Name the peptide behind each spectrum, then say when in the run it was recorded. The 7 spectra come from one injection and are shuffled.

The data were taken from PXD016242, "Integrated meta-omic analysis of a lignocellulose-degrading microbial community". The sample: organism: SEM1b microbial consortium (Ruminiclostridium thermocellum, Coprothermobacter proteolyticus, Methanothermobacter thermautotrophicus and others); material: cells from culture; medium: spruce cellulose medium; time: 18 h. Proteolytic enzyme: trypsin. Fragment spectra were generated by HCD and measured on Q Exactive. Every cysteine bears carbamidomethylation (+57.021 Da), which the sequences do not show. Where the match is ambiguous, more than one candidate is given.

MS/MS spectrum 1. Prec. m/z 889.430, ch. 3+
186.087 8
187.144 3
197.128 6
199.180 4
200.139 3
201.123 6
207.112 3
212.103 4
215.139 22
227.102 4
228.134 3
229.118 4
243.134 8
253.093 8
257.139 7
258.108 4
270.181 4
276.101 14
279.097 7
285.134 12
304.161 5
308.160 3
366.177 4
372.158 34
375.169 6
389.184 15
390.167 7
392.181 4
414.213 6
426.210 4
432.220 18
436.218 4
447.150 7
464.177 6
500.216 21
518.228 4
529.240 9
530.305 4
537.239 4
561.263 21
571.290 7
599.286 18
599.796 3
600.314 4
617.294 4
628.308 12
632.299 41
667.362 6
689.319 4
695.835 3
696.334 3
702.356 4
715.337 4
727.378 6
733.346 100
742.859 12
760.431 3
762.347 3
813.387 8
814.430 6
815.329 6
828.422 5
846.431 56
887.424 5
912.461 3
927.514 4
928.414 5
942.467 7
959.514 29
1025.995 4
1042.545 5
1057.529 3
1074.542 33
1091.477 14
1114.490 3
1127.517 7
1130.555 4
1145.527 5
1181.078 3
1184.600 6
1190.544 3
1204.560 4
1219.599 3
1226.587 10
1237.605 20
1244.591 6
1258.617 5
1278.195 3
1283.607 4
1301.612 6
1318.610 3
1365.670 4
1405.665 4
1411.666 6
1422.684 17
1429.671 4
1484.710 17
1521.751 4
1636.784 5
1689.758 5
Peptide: ELM[Oxidation]QVYLHDVGQYDLLTAEQER [0.99]
Peaks accounted for: int(GQ) (186.087), int(QV-CO) (200.139), int(DL-CO) (201.123), a2 (215.139), int(QV) (228.134), int(DL) (229.118), b2 (243.134), int(HD) (253.093), int(EQ) (258.108), int(M[Oxidation]Q) (276.101), int(YD) (279.097), y2 (304.161), int(LHD) (366.177), b3-H2O (372.158), int(M[Oxidation]QV) (375.169), int(LM[Oxidation]Q) (389.184), b3 (390.167), int(YDL) (392.181), y3-H2O (414.213), y3 (432.220), int(GQYD) (464.177), b4-H2O (500.216), b4 (518.228), int(YLHD) (529.240), y4 (561.263), b5-H2O (599.286), b5 (617.294), y5 (632.299), b12²⁺ (715.337), y6 (733.346), b6-H2O (762.347), y7-H2O (828.422), y7 (846.431), y15²⁺ (887.424), y8 (959.514), y9 (1074.542), b9-H2O (1127.517), y19-NH3²⁺ (1130.555), b9 (1145.527), y10-H2O (1219.599), b10-H2O (1226.587), y10 (1237.605), b10 (1244.591), b11-H2O (1283.607), b11 (1301.612), y11 (1365.670), y12-NH3 (1405.665), b12-H2O (1411.666), y12 (1422.684), b12 (1429.671), y13 (1521.751), y14 (1636.784), b14-H2O (1689.758)
Eluted at 31.7 min

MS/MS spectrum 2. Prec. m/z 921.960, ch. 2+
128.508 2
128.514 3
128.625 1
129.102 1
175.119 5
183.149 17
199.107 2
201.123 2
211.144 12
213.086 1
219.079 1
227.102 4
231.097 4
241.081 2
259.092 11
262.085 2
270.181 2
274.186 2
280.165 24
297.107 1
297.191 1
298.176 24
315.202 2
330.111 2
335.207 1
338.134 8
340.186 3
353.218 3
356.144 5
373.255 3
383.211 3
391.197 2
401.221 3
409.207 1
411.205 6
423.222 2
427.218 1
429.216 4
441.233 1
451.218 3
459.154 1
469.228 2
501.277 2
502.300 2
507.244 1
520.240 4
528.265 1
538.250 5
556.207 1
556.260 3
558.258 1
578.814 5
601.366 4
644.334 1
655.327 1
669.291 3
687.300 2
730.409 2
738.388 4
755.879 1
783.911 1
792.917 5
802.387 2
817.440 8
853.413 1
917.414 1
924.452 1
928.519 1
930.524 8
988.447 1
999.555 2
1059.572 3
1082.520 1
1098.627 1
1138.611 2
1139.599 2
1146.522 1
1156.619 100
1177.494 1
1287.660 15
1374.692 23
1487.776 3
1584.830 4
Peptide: EEPLSMPELSEVEVVR [0.99]
Peaks accounted for: y1 (175.119), int(PL-CO) (183.149), int(EP-CO) (199.107), int(LS) (201.123), int(PL) (211.144), int(SM) (219.079), int(EP) (227.102), a2 (231.097), b2-H2O (241.081), b2 (259.092), y2 (274.186), int(PLS-H2O) (280.165), int(PLS) (298.176), b3-H2O (338.134), int(EPL) (340.186), b3 (356.144), y3 (373.255), int(EPLS) (427.218), int(PLSM) (429.216), a4 (441.233), b4-H2O (451.218), b4 (469.228), y4 (502.300), a5 (528.265), b5-H2O (538.250), b5 (556.260), y10²⁺ (578.814), y5 (601.366), y11²⁺ (644.334), int(PELSEV) (655.327), b6-H2O (669.291), b6 (687.300), y6 (730.409), y14-H2O²⁺ (783.911), y14²⁺ (792.917), y7 (817.440), y8 (930.524), y9 (1059.572), y10-H2O (1138.611), y10-NH3 (1139.599), y10 (1156.619), y11 (1287.660), y12 (1374.692), y13 (1487.776), y14 (1584.830)
Eluted at 37.1 min

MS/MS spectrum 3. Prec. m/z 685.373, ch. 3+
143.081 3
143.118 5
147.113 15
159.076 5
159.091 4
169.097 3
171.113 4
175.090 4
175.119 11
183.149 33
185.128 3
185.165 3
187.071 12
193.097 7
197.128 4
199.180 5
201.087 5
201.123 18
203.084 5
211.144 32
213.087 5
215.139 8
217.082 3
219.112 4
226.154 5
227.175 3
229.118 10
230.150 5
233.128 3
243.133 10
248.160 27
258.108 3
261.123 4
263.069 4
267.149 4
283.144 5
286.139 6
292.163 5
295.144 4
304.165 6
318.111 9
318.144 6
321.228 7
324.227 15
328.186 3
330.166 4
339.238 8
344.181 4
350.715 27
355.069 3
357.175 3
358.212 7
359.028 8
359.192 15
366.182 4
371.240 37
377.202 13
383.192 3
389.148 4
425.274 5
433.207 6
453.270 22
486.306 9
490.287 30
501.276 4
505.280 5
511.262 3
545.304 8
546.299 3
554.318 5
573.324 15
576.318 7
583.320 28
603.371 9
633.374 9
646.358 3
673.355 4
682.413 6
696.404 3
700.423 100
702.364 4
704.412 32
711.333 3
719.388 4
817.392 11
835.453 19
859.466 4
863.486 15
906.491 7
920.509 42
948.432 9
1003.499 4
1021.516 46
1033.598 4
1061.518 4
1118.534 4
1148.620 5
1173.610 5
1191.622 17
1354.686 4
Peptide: KPIFFAMADLGYPILETK [0.99]
Peaks accounted for: int(LG-CO) (143.118), y1 (147.113), int(AD-CO) (159.076), int(LG) (171.113), int(AM-CO) (175.090), int(PI-CO) (183.149), int(AD) (187.071), int(IL-CO) (199.180), int(DL-CO) (201.123), int(AM) (203.084), int(PI) (211.144), int(LE-CO) (215.139), int(FA) (219.112), b2 (226.154), int(IL) (227.175), int(DL) (229.118), y2-H2O (230.150), int(YP-CO) (233.128), int(LE) (243.133), y2 (248.160), int(YP) (261.123), int(FF-CO) (267.149), int(DLG) (286.139), int(FF) (295.144), int(MAD) (318.111), int(GYP) (318.144), b3-H2O (321.228), int(PIL) (324.227), b3 (339.238), int(LET) (344.181), y6²⁺ (350.715), int(ADLG) (357.175), int(PIF) (358.212), y3-H2O (359.192), int(FFA) (366.182), y3 (377.202), int(AMAD) (389.148), int(PILE) (453.270), b4 (486.306), y4 (490.287), int(PIFF) (505.280), b9²⁺ (511.262), int(PILET) (554.318), int(PIFFA) (576.318), y5 (603.371), b5 (633.374), y6-H2O (682.413), y6 (700.423), y13-H2O²⁺ (702.364), b6 (704.412), b7 (835.453), y7 (863.486), b8 (906.491), y8 (920.509), b9-H2O (1003.499), b9 (1021.516), y9 (1033.598), y10 (1148.620), b11-H2O (1173.610), b11 (1191.622), b12 (1354.686)
Eluted at 44.9 min

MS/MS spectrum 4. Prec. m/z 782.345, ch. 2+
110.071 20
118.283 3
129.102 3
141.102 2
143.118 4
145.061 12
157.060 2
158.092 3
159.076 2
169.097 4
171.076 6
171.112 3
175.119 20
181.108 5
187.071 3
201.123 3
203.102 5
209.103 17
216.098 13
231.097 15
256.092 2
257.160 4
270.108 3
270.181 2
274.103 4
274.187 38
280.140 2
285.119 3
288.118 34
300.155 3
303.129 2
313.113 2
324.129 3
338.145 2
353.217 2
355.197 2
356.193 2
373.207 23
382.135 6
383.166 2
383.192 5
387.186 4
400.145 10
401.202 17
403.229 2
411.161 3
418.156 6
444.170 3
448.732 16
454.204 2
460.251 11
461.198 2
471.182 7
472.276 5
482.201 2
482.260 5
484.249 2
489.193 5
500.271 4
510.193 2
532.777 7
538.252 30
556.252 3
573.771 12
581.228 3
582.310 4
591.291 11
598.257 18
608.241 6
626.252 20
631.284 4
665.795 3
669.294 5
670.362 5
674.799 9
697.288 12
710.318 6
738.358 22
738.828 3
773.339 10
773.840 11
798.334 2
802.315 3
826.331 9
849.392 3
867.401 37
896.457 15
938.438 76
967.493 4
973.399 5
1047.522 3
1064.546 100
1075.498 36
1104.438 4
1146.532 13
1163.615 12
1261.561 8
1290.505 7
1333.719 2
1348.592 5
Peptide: SGASDAHAEFMGEVR [0.99]
Peaks accounted for: imm(H) (110.071), b2 (145.061), y1-NH3 (158.092), int(AS) (159.076), y1 (175.119), int(AH-CO) (181.108), int(DA) (187.071), int(AH) (209.103), b3 (216.098), int(ASD-H2O) (256.092), y2-NH3 (257.160), int(ASD) (274.103), y2 (274.187), int(AHA) (280.140), b4-H2O (285.119), b4 (303.129), int(DAH) (324.129), int(HAE) (338.145), b5-H2O (400.145), y3 (403.229), int(SDAH) (411.161), b5 (418.156), y4 (460.251), a6 (461.198), b6-H2O (471.182), b6 (489.193), y9²⁺ (538.252), y10²⁺ (573.771), b12²⁺ (581.228), y5 (591.291), a7 (598.257), b7-H2O (608.241), b7 (626.252), y11²⁺ (631.284), y12-H2O²⁺ (665.795), a8 (669.294), y12²⁺ (674.799), b8 (697.288), y13²⁺ (710.318), y6 (738.358), y14²⁺ (738.828), prec-H2O²⁺ (773.339), prec-H2O²⁺ iso1 (773.840), a9 (798.334), b9 (826.331), y7-H2O (849.392), y7 (867.401), y8 (938.438), b10 (973.399), y9 (1075.498), b11 (1104.438), y10 (1146.532), y11 (1261.561), b13 (1290.505), y12 (1348.592)
Probably mixed in: TEGIVPAPESSHAIR (2+), giving b2 (231.097), b3 (288.118), b4 (401.202), b5 (500.271), y6 (670.362), y8 (896.457), y9 (967.493), y10 (1064.546), y11 (1163.615), y13 (1333.719)
Eluted at 13.3 min

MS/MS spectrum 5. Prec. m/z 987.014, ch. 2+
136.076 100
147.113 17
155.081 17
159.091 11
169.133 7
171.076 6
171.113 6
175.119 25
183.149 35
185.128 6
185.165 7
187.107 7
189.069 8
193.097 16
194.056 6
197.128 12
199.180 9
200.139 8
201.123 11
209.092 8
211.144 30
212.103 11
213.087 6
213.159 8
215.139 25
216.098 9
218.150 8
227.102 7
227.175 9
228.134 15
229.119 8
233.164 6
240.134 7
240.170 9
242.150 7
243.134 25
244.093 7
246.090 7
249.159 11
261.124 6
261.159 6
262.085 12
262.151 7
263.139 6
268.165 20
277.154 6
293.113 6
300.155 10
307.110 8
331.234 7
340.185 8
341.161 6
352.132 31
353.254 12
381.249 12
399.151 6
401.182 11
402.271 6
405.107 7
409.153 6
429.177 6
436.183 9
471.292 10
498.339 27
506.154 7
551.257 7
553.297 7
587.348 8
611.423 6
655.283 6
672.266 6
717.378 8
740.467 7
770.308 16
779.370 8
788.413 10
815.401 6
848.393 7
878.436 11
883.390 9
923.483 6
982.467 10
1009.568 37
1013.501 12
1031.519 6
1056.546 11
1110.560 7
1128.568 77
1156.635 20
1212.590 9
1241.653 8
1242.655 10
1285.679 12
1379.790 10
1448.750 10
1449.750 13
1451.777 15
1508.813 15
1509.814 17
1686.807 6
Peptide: GMYIGPILPGWANEDIVK [0.99]
Peaks accounted for: imm(Y) (136.076), y1 (147.113), imm(W) (159.091), b2 (189.069), int(IGP) (268.165), int(PGW) (341.161), b3 (352.132), int(IGPI) (381.249), int(PGWANE) (655.283), y6 (717.378), y7 (788.413), y9-H2O (1013.501), y9 (1031.519), y10-H2O (1110.560), y10 (1128.568), y11 (1241.653), y11 iso1 (1242.655), y13 (1451.777), y14 (1508.813), y14 iso1 (1509.814)
Eluted at 47.0 min

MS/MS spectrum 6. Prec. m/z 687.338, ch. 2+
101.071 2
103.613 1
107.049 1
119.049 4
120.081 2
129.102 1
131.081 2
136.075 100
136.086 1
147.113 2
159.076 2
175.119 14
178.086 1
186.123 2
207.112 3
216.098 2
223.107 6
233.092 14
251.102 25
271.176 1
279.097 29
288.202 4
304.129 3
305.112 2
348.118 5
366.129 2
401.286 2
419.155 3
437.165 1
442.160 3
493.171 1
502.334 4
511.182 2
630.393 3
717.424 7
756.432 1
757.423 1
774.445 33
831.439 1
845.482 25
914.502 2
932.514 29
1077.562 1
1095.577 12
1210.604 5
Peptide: YDYSAGSQTLIR [0.99]
Peaks accounted for: imm(Q) (101.071), int(SA-CO) (131.081), imm(Y) (136.075), int(SA) (159.076), y1 (175.119), int(SQ) (216.098), a2 (251.102), y2-NH3 (271.176), b2 (279.097), y2 (288.202), int(DYS-H2O) (348.118), int(DYS) (366.129), y3 (401.286), int(DYSA) (437.165), b3 (442.160), y4 (502.334), b4-H2O (511.182), y5 (630.393), y6 (717.424), y7-H2O (756.432), y7-NH3 (757.423), y7 (774.445), y8 (845.482), y9-H2O (914.502), y9 (932.514), y10-H2O (1077.562), y10 (1095.577), y11 (1210.604)
Eluted at 16.7 min

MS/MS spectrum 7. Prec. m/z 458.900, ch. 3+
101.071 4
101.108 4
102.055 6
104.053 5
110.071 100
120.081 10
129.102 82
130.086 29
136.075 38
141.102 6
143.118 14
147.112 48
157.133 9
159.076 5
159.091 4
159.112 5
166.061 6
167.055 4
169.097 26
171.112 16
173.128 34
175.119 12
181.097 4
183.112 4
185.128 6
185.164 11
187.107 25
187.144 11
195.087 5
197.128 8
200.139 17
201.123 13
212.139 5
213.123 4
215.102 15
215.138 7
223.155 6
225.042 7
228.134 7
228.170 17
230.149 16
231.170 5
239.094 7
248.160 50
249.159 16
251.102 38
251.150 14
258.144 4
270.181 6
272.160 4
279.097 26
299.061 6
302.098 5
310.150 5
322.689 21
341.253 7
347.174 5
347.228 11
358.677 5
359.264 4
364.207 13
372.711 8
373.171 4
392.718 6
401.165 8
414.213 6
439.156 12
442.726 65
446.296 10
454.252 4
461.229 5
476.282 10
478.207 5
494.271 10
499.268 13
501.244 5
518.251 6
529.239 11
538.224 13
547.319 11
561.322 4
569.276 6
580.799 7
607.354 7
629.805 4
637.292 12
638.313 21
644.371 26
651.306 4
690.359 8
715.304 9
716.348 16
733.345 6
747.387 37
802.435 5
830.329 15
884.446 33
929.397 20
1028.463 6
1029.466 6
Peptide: VDYIHGEDVVTK [0.99]
Peaks accounted for: imm(K) (101.108), imm(E) (102.055), imm(H) (110.071), y1-H2O (129.102), y1-NH3 (130.086), imm(Y) (136.075), y1 (147.112), int(VT-CO) (173.128), int(VT-H2O) (183.112), a2 (187.107), int(HG) (195.087), int(VT) (201.123), b2 (215.102), y4-NH3²⁺ (215.138), int(IH-CO) (223.155), y2-H2O (230.149), y2 (248.160), int(DY-CO) (251.102), int(IH) (251.150), y5-H2O²⁺ (272.160), int(DY) (279.097), int(GED) (302.098), y3 (347.228), int(GEDV) (401.165), int(YIH) (414.213), int(HGED) (439.156), y8²⁺ (442.726), y4 (446.296), y9²⁺ (499.268), int(DYIH) (529.239), y5 (561.322), y10²⁺ (580.799), y11-NH3²⁺ (629.805), y11²⁺ (638.313), y6 (690.359), y7 (747.387), y8 (884.446), b8 (929.397), b9 (1028.463), b9 iso1 (1029.466)
Probably mixed in: IGTPAVTTR (2+), giving b2 (171.112), y1 (175.119), y4 (476.282), y5 (547.319), y6 (644.371), y8 (802.435)
Eluted at 13.0 min